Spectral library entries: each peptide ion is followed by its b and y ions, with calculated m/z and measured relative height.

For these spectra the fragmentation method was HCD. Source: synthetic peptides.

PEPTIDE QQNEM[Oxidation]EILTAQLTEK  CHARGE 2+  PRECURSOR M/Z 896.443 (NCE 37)
377.203 : 100% <y3>
903.515 : 88% <y8>
790.430 : 75% <y7>
490.287 : 68% <y4>
689.383 : 65% <y6>
147.113 : 57% <y1>
618.346 : 35% <y5>
276.155 : 34% <y2>
1016.599 : 31% <y9>
257.124 : 23% <b2>
1145.641 : 22% <y10>
371.167 : 5% <b3>
776.288 : 4% <b6>

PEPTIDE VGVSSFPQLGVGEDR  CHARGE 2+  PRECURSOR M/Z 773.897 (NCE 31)
970.495 : 100% <y9>
1291.628 : 18% <y12>
632.300 : 17% <y6>
1204.596 : 15% <y11>
1117.564 : 14% <y10>
485.751 : 12% <y9²⁺>
175.119 : 11% <y1>
745.384 : 11% <y7>
256.166 : 8% <b3>
476.210 : 7% <y4>
157.097 : 6% <b2>
559.285 : 6% <y10²⁺>
873.442 : 6% <y8>
290.146 : 4% <y2>
343.198 : 3% <b4>
575.278 : 3% <y5>
577.298 : 2% <b6>
724.362 : 1% <y14²⁺>
1372.674 : 1% <b14>
1390.696 : 1% <y13>
1447.718 : 1% <y14>

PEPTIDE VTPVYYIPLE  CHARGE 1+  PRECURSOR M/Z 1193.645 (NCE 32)
723.371 : 100% <b6>
358.197 : 95% <y3>
560.308 : 41% <b5>
298.176 : 34% <b3>
836.455 : 30% <b7>
471.281 : 29% <y4>
397.245 : 25% <b4>
261.145 : 16% <y2>
201.123 : 14% <b2>
148.060 : 2% <y1>

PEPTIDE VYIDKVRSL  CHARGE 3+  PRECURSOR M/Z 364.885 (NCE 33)
717.425 : 100% <y6>
602.398 : 48% <y5>
474.303 : 30% <y4>
830.509 : 13% <y7>
359.216 : 12% <y6²⁺>
375.235 : 11% <y3>
415.758 : 8% <y7²⁺>
301.703 : 6% <y5²⁺>
497.290 : 4% <y8²⁺>
263.139 : 2% <b2>
132.102 : 1% <y1>
219.134 : 1% <y2>

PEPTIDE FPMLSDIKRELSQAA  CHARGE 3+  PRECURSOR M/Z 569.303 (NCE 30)
779.917 : 100% <y14²⁺>
731.390 : 96% <y13²⁺>
161.092 : 59% <y2>
773.408 : 43% <b13²⁺>
245.128 : 42% <b2>
665.870 : 39% <y12²⁺>
508.298 : 38% <y9²⁺>
691.312 : 27% <b6>
774.410 : 18% <y7>
376.169 : 17% <b3>
709.379 : 17% <b12²⁺>
489.253 : 14% <b4>
609.328 : 14% <y11²⁺>
808.927 : 14% <b14²⁺>

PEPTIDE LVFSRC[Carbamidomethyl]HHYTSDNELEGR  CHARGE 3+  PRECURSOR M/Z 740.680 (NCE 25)
519.259 : 100% <b8²⁺>
600.790 : 98% <b9²⁺>
1020.459 : 92% <y9>
1004.440 : 81% <y16²⁺>
660.794 : 71% <y11²⁺>
900.451 : 69% <b7>
1183.523 : 61% <y10>
994.950 : 45% <b16²⁺>
752.344 : 39% <b12²⁺>
919.412 : 36% <y8>
232.140 : 29% <y2>
651.314 : 27% <b10²⁺>
717.353 : 27% <y6>
873.886 : 25% <b14²⁺>
930.906 : 18% <y15²⁺>
729.324 : 17% <y12²⁺>
213.160 : 14% <b2>
832.380 : 14% <y7>
694.830 : 11% <b11²⁺>
1037.510 : 6% <b8>
175.119 : 5% <y1>
474.267 : 5% <y4>
592.265 : 5% <y10²⁺>
930.428 : 5% <b15²⁺>
809.365 : 4% <b13²⁺>

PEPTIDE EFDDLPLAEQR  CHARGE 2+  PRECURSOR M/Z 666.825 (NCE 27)
713.394 : 100% <y6>
1056.532 : 12% <y9>
503.257 : 9% <y4>
357.201 : 7% <y6²⁺>
507.172 : 7% <b4>
826.478 : 7% <y7>
432.220 : 6% <y3>
941.505 : 6% <y8>
303.178 : 4% <y2>
616.341 : 4% <y5>
620.256 : 4% <b5>
175.119 : 3% <y1>
277.118 : 3% <b2>
392.145 : 1% <b3>
413.743 : 1% <y7²⁺>

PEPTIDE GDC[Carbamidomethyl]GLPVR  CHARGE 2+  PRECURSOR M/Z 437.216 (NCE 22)
371.240 : 100% <y3>
351.192 : 72% <y6²⁺>
541.346 : 65% <y5>
701.376 : 24% <y6>
503.192 : 21% <b5>
333.086 : 18% <b3>
484.324 : 13% <y4>
173.056 : 11% <b2>
175.119 : 6% <y1>
390.108 : 6% <b4>
408.705 : 4% <y7²⁺>
274.187 : 2% <y2>
699.313 : 1% <b7>

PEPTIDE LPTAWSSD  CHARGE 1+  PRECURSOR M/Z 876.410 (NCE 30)
383.229 : 100% <b4>
569.308 : 64% <b5>
763.326 : 47% <y7>
312.192 : 43% <b3>
656.340 : 37% <b6>
211.144 : 27% <b2>
494.188 : 24% <y4>
308.109 : 16% <y3>
565.225 : 9% <y5>
221.077 : 8% <y2>
743.372 : 8% <b7>
666.273 : 3% <y6>

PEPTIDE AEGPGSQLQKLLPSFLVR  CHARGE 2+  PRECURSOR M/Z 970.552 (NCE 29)
870.512 : 100% <y16²⁺>
718.425 : 97% <y6>
831.509 : 43% <y7>
944.593 : 42% <y8>
842.001 : 37% <y15²⁺>
1222.679 : 34% <b12>
1200.746 : 30% <y10>
1072.688 : 29% <y9>
1313.830 : 20% <y11>
1109.595 : 19% <b11>
175.119 : 16% <y1>
740.357 : 11% <b8>
627.273 : 9% <b7>
868.416 : 9% <b9>
935.033 : 7% <y17²⁺>
1441.889 : 7% <y12>
764.964 : 6% <y13²⁺>
996.511 : 6% <b10>
274.187 : 4% <y2>
387.271 : 4% <y3>
721.448 : 4% <y12²⁺>
1765.985 : 4% <b17>
499.215 : 3% <b6>
534.340 : 3% <y4>
621.372 : 3% <y5>
1528.921 : 3% <y13>
258.108 : 2% <b3>
1585.942 : 2% <y14>
201.087 : 1% <b2>
412.183 : 1% <b5>
793.475 : 1% <y14²⁺>
1553.832 : 1% <b15>

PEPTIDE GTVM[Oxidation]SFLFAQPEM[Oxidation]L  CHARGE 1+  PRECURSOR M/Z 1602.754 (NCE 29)
505.233 : 100% <y4>
1098.529 : 40% <b10>
633.291 : 31% <y5>
970.470 : 29% <b9>
752.365 : 24% <b7>
899.433 : 21% <b8>
851.397 : 17% <y7>
704.328 : 12% <y6>
639.281 : 11% <b6>
964.481 : 10% <y8>
279.137 : 9% <y2>
405.180 : 7% <b4>
408.180 : 5% <y3>
1471.660 : 4% <b13>

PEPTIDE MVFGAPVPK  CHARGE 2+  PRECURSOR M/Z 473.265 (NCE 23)
715.414 : 100% <y7>
231.116 : 40% <b2>
568.345 : 21% <y6>
358.211 : 12% <y7²⁺>
814.482 : 9% <y8>
244.166 : 8% <y2>
440.287 : 5% <y4>
378.185 : 3% <b3>
407.745 : 3% <y8²⁺>
511.324 : 3% <y5>
506.243 : 1% <b5>
702.364 : 1% <b7>

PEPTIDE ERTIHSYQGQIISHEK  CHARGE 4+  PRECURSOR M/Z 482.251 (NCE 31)
600.791 : 100% <b10²⁺>
500.246 : 86% <y4>
613.330 : 72% <y5>
536.762 : 61% <b9²⁺>
508.251 : 37% <b8²⁺>
147.113 : 26% <y1>
726.414 : 19% <y6>
413.214 : 16% <y3>
657.333 : 16% <b11²⁺>
362.690 : 14% <b6²⁺>
444.222 : 13% <b7²⁺>
637.342 : 13% <b5>
319.174 : 11% <b5²⁺>
276.155 : 10% <y2>
307.169 : 10% <y5²⁺>
887.437 : 7% <b7>
724.374 : 6% <b6>
250.627 : 5% <y4²⁺>
387.199 : 4% <b3>
207.111 : 3% <y3²⁺>
339.170 : 3% <b8³⁺>
363.711 : 3% <y6²⁺>
911.495 : 3% <y8>
1072.517 : 3% <b9>
1200.576 : 3% <b10>
358.177 : 2% <b9³⁺>

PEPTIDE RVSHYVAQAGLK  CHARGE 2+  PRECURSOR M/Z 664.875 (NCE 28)
535.281 : 100% <b10²⁺>
147.113 : 37% <y1>
388.255 : 25% <y4>
471.251 : 25% <b8²⁺>
506.770 : 24% <b9²⁺>
742.399 : 23% <b6>
1182.638 : 23% <b11>
317.218 : 22% <y3>
1069.554 : 19% <b10>
941.495 : 18% <b8>
1012.532 : 18% <b9>
260.197 : 17% <y2>
813.437 : 17% <b7>
587.351 : 16% <y6>
643.331 : 16% <b5>
591.823 : 15% <b11²⁺>
686.420 : 14% <y7>
516.314 : 9% <y5>
480.268 : 8% <b4>